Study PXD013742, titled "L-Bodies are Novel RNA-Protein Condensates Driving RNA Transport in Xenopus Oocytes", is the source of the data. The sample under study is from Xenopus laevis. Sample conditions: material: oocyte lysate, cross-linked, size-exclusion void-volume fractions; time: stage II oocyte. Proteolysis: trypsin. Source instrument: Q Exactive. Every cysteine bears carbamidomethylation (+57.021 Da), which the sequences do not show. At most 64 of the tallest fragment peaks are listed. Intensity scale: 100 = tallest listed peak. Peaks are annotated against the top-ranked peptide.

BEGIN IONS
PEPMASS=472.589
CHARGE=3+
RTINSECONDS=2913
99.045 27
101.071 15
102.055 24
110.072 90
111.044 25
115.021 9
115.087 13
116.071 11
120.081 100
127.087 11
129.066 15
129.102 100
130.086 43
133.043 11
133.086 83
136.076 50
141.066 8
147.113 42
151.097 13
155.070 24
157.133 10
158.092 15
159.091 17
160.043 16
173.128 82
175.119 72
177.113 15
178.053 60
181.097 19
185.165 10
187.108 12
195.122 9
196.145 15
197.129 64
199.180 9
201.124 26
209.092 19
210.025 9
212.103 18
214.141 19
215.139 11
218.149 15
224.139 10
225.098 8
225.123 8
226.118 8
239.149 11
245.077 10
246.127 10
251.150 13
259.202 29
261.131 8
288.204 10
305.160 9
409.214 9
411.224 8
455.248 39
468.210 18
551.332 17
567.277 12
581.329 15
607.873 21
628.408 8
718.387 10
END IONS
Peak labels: 101.071: a1; 102.055: Imm-E; 110.072: Imm-H; 129.102: y1-H2O; 130.086: y1-NH3; 136.076: Imm-Y; 147.113: y1; 201.124: y2-NH3; 218.149: y2; 224.139: b2-H2O; 225.123: b2-NH3; 409.214: b7-H2O^2; 468.210: b4-H2O; 567.277: b5-H2O; 581.329: y5; 718.387: y6
Proposed peptides: {"QLEDVLHSYLAK": "90%"}
Chemical formula: C64H102N16O20; Theoretical neutral mass: 1414.7456 Da; Bonds covered: 4 of 11; Protein match: Pre-B-cell leukemia transcription factor-interacting protein 1 isoform X1 (pbxip1.L, A0A1L8FDD5); Protein positions: 657-668; Organism: Xenopus laevis; Precursor neutral mass: 1414.745 Da